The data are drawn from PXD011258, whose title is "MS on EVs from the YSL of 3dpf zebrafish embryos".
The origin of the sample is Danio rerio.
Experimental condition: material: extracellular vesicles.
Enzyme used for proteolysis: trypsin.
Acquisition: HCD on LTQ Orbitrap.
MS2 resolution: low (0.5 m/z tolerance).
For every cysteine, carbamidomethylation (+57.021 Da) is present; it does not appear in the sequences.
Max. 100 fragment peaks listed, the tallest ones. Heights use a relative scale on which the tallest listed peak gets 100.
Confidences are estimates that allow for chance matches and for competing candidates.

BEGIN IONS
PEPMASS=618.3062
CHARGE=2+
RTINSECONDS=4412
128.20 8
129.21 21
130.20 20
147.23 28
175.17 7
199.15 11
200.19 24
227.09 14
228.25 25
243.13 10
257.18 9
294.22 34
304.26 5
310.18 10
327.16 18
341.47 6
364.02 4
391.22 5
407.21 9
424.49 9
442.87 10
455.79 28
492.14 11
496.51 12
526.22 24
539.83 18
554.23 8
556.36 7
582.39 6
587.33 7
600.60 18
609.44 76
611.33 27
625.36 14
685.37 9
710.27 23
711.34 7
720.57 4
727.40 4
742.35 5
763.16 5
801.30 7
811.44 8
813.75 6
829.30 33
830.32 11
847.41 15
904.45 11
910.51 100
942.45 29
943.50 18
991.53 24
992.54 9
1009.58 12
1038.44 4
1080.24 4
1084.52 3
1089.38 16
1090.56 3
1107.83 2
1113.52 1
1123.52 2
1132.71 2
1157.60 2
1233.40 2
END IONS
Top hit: (+42.01)-DSSGHVGFIFK (confidence 0.85)
Calculated mass: 1234.5982 Da; Matched intensity: 52%; Precursor neutral mass: 1234.598 Da
Identified fragments: y1 at 147.23 | b2-H2O at 227.09 | y2 at 294.22 | y3 at 407.21 | y7++ at 424.49 | y9++ at 496.51 | b5 at 526.22 | y10++ at 539.83 | y4 at 554.23 | precursor-H2O++ at 609.44 | y5 at 611.33 | b6 at 625.36 | y6 at 710.27 | y6 M+1 at 711.34 | a8 at 801.30 | b8 at 829.30 | b8 M+1 at 830.32 | y7 at 847.41 | y8 at 904.45 | b9 at 942.45 | b9 M+1 at 943.50 | y9 at 991.53 | y9 M+1 at 992.54 | b10 at 1089.38 | b10 M+1 at 1090.56